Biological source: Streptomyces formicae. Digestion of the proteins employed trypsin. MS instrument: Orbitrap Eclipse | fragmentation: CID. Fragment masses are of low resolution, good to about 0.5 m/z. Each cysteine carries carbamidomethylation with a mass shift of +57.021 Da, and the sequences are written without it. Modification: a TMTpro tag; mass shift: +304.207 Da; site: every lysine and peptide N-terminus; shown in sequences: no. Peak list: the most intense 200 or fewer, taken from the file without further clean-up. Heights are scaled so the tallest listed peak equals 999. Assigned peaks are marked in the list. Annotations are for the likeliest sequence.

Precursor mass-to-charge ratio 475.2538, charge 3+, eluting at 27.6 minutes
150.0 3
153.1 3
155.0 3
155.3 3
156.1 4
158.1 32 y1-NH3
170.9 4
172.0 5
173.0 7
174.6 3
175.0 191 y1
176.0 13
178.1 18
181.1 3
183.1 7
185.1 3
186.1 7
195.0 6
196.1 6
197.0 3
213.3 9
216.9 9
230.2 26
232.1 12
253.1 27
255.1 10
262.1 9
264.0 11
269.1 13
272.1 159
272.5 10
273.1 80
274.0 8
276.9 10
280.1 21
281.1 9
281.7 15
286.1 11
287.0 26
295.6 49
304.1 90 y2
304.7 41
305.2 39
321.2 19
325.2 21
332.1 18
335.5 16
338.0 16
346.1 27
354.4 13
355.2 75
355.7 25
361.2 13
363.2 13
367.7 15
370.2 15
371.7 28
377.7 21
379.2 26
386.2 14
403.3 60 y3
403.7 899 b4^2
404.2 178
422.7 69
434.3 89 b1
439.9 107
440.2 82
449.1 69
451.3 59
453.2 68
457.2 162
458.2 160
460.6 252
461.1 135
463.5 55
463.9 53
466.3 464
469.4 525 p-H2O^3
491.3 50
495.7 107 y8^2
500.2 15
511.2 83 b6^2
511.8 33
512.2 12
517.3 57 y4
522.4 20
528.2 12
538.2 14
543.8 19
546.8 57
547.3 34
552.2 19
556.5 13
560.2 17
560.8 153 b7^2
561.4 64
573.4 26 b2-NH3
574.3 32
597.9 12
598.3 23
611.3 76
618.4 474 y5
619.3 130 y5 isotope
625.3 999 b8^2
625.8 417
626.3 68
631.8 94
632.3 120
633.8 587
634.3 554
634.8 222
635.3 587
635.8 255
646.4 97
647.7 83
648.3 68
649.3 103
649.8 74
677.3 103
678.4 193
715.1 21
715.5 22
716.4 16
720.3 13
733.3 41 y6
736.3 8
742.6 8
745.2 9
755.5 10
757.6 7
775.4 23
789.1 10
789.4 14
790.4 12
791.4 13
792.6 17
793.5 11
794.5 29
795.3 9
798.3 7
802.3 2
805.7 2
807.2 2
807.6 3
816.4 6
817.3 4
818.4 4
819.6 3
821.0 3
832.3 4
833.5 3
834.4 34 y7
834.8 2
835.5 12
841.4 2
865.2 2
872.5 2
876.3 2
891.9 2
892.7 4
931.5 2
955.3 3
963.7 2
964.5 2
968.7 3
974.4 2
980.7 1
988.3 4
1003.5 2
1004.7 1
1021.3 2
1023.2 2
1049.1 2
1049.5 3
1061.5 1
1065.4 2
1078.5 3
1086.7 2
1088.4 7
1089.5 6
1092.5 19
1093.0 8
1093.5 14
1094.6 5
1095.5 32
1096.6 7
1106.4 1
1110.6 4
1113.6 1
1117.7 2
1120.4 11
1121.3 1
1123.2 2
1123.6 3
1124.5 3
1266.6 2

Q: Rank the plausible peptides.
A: ERTDTNVER [99%]